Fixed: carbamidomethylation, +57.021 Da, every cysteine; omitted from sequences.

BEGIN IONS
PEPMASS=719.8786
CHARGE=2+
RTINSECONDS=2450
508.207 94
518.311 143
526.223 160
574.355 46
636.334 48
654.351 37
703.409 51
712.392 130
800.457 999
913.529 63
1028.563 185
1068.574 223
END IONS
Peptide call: [Gln->pyro-Glu]-QIGEDLPENVTLK [probable, 90%]
PTMs: cyclisation to pyroglutamate on the N-terminus; Cleavages seen: 5 of 12; Protein's organism: Arabidopsis thaliana; Measured neutral mass: 1437.743 Da
Labelled peaks:
800.457  y7
1028.563  y9
526.223  b5
508.207  b5-H2O
913.529  y8
703.409  y6
574.355  y5
654.351  PENVTL internal

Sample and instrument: This sample is of Arabidopsis thaliana origin. The sample: strain: Col-0; time: 2.5 weeks growth; medium: soil, 16 hour photoperiod. Proteins were digested with trypsin. The mass spectrometer used for acquisition was Q Exactive.